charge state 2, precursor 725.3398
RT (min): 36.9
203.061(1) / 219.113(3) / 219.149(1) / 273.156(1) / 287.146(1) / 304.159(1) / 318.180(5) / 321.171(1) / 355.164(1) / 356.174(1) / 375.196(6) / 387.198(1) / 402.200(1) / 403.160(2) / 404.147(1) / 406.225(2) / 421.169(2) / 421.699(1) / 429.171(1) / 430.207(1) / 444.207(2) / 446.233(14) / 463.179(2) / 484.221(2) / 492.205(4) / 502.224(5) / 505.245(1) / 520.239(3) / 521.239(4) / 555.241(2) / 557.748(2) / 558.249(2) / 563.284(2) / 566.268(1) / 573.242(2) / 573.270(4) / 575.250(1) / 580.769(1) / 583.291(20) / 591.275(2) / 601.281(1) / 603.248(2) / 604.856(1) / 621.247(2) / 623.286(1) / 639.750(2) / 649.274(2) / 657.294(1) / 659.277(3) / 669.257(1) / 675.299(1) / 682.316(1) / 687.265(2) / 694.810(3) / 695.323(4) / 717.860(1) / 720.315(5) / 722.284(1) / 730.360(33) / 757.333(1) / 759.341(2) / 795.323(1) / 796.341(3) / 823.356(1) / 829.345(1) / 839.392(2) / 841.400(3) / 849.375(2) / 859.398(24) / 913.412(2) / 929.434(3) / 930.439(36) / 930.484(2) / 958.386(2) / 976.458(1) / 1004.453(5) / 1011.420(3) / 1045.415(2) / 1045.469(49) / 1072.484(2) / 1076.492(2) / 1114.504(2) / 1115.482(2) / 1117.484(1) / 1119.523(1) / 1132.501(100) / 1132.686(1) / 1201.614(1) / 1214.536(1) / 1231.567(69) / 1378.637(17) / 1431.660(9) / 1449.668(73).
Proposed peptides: {"AFVSDAEFHAAER": "99%"}
Calculated mass: 1448.6684 Da | Precursor mass error: -2.3 ppm | Bonds covered: 11 of 12 | From protein: Complement C3-like (LOC113065133, A0A6P6M5W1) | Order not shown by the fragments: E12-R13
Annotated peaks:
b2	219.113
y2	304.159
b3	318.180
y3	375.196
b4-H2O	387.198
y7-NH3++	421.699
y7++	430.207
y4	446.233
internal DAEF	463.179
b5-H2O	502.224
b5	520.239
y10-H2O++	557.748
y10-NH3++	558.249
a6	563.284
y5-NH3	566.268
b6-H2O	573.270
y5	583.291
b6	591.275
b7	720.315
y6	730.360
y7-H2O	841.400
b8-H2O	849.375
y7	859.398
y8-NH3	913.412
y8	930.439
b9	1004.453
y9	1045.469
y10-H2O	1114.504
y10-NH3	1115.482
y10	1132.501
y11-NH3	1214.536
y11	1231.567
y12	1378.637
precursor	1449.668

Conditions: Protein digestion was performed with trypsin. Note that the instrument was timsTOF Pro.